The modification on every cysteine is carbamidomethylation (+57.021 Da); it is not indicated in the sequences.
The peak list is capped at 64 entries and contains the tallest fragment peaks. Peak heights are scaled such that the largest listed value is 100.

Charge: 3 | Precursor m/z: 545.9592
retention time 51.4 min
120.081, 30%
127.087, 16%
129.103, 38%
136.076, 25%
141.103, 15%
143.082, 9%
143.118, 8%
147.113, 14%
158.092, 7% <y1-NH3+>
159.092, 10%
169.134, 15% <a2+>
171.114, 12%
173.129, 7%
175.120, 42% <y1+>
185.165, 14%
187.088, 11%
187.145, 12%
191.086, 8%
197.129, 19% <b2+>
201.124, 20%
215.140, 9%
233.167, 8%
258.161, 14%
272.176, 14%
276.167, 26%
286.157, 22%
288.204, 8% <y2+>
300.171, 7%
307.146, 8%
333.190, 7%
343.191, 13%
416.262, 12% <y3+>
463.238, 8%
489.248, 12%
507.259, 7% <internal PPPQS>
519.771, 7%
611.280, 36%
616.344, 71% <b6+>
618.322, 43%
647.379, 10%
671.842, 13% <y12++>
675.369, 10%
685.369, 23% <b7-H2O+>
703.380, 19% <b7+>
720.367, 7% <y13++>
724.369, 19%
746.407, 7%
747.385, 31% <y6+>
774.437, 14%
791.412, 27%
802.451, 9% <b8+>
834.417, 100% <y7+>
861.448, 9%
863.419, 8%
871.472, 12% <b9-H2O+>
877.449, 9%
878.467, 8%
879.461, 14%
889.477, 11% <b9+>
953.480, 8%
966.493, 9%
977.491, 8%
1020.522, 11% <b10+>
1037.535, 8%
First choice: VPPPPQSVSMAEQLR, probability 99%
Formula: C71H118N20O22S; Protein: SHC-transforming protein 1 (SHC1, P29353); Taxon: Homo sapiens; Measured neutral mass: 1634.856 Da

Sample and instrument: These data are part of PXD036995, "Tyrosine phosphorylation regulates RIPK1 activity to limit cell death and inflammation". Origin (species): Homo sapiens. Recorded for this sample: strain: HEK293T; material: cells; genotype: overexpression of Flag-tagged human RIPK1; treatment: anti-Flag pull-down of Flag-RIPK1; extract: anti-Flag immunoprecipitate, in-gel tryptic digest. The proteins were cleaved with trypsin. Instrument: Orbitrap Fusion, HCD.